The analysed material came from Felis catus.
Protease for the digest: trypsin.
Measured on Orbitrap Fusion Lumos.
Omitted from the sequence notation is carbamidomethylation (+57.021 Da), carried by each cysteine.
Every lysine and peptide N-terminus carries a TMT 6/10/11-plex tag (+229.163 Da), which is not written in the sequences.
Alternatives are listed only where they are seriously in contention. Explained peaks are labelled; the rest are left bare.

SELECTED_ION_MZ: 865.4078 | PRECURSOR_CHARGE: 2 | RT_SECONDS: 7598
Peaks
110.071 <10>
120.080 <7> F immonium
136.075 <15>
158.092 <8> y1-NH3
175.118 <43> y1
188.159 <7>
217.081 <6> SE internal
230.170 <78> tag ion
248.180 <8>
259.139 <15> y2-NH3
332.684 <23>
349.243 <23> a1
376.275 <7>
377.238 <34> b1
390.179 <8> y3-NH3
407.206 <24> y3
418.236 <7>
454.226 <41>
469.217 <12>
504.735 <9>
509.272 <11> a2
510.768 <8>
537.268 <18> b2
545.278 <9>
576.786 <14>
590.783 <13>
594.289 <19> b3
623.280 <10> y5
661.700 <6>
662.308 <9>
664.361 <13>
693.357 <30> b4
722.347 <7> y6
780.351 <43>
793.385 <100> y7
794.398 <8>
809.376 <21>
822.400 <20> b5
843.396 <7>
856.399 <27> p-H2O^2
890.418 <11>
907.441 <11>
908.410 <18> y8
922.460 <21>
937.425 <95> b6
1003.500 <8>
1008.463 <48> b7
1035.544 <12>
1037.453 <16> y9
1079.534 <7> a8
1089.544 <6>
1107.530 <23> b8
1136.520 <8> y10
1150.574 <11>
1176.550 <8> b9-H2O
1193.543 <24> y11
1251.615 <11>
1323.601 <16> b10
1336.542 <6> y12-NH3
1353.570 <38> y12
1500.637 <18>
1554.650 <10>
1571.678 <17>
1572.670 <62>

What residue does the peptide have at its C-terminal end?
It is arginine (R).

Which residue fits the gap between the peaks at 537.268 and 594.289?
Here the gap is 57.021, a match for glycine (G) with its residue mass of 57.021.

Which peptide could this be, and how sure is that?
FCGVEDAVSEMTR - 99%

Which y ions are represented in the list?
y1, y3, y5, y6, y7, y8, y9, y10, y11 and y12.

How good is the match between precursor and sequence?
Calculated m/z: 865.4080; error: -0.2 ppm.

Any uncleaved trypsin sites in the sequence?
Count: 0.